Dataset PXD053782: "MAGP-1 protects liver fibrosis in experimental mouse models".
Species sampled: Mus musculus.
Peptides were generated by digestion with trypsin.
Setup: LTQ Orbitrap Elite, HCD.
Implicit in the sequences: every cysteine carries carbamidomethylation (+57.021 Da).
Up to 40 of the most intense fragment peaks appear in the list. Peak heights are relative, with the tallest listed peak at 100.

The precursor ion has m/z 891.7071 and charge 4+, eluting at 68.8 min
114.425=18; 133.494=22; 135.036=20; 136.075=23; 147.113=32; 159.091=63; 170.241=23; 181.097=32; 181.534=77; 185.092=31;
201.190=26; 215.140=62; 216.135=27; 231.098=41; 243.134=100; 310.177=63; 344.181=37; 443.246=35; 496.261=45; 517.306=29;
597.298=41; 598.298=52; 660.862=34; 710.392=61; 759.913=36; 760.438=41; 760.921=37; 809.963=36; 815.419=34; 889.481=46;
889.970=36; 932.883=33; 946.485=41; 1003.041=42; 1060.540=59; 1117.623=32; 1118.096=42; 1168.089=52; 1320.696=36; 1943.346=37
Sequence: IETSSPTVTEGQTLDLNCVVVGRPQATITWYK - strong
Molecular formula: C156H251N41O52S
Monoisotopic mass: 3562.7977 Da
Share of listed intensity explained: 57%
From protein: Basement membrane-specific heparan sulfate proteoglycan core protein (Hspg2, E9PZ16)
Position in protein: 2632-2663
Order taken from the database: I1-E2, S4-V8, T9-L14, C18-V19, G22-T27
Ion assignments: 147.113 is y1 +K; 310.177 is y2 +Y; 496.261 is y3 +W; 597.298 is y4 +T; 710.392 is y5 +I; 1320.696 is y11; 660.862 is y11^2; 759.913 is y13^2 +VV; 889.481 is y15^2 +CV; 946.485 is y16^2 +N; 1003.041 is y17^2 +L; 1060.540 is y18^2 +D; 243.134 is b2 +IE; 344.181 is b3 +T; 815.419 is b8; 215.140 is a2; 185.092 is internal-SP; 231.098 is internal-ET; 136.075 is Y immonium; 159.091 is W immonium